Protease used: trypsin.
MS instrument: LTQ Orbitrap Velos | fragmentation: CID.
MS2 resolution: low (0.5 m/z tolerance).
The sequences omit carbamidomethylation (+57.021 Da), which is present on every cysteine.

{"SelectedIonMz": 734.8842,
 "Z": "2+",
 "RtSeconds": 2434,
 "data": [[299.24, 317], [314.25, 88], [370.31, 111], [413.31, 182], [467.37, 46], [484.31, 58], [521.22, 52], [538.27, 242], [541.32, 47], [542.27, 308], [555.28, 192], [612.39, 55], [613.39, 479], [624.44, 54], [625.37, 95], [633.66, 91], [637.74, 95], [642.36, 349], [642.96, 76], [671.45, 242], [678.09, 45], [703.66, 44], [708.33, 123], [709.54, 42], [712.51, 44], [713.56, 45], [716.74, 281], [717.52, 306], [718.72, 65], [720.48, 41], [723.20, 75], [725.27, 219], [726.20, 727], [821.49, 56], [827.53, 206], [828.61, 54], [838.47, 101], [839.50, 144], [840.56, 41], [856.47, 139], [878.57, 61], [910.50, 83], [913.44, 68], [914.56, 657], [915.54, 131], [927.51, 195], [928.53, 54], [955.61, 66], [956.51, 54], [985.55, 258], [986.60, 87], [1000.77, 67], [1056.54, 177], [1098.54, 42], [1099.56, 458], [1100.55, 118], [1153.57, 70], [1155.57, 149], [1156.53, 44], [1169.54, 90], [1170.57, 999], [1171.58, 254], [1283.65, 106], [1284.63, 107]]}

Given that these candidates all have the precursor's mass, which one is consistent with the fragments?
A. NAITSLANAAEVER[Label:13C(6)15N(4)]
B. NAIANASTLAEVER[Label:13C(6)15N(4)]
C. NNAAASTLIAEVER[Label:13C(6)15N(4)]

B
The matched b and y ions number 15 for A, 22 for B and 14 for C.

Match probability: 99%
Fragment assignments:
ion	m/z
y11	1170.57
precursor-H2O^2	726.20
y8	914.56
y5	613.39
y10	1099.56
b7	642.36
b3	299.24
y4	542.27
y9	985.55
y11 iso1	1171.58
b6-NH3	538.27
y7	827.53
b10	927.51
b6	555.28
y3	413.31
b11	1056.54
b12	1155.57
b9-NH3	839.50
b9	856.47
y8 iso1	915.54
y6-H2O	708.33
y10 iso1	1100.55
b4	370.31
b13	1284.63
y12	1283.65
b9-H2O	838.47
b7-NH3	625.37
y2	314.25
y9 iso1	986.60
b10-NH3	910.50
y11-NH3	1153.57
b5	484.31
b10 iso1	928.53
b7-H2O	624.44
y7 iso1	828.61
y10-H2O^2	541.32
b5-NH3	467.37
y13^2	678.09
b12 iso1	1156.53
b9-NH3 iso1	840.56